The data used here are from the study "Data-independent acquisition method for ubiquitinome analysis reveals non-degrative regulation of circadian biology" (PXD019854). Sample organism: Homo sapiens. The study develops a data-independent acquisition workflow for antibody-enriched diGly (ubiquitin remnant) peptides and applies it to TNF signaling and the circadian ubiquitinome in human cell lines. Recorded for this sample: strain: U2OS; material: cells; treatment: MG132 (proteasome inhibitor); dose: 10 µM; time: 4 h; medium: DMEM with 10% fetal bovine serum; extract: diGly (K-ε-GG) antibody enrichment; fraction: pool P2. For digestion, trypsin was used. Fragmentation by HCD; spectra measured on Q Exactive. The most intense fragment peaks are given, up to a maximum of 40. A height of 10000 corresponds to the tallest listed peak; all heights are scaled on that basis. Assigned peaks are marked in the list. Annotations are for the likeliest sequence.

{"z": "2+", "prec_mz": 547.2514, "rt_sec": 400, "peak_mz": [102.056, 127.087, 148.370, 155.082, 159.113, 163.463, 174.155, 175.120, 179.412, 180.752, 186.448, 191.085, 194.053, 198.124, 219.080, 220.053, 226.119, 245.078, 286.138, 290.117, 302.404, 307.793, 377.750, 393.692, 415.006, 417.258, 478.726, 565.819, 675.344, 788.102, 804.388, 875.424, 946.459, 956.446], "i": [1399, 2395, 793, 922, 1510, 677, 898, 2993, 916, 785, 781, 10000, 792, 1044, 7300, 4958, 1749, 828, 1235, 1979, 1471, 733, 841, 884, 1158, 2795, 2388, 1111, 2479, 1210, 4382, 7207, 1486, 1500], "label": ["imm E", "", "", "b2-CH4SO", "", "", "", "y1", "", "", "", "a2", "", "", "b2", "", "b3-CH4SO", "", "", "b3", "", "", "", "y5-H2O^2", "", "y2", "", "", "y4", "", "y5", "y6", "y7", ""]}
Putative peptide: M[Oxidation]AAEEEK[GG]R
Est. probability: 99%
Monoisotopic mass: 1092.4870 Da; Error: +1.2 ppm; Protein: Adenylosuccinate lyase (ADSL, P30566); Species: Homo sapiens; Observed mass: 1092.488 Da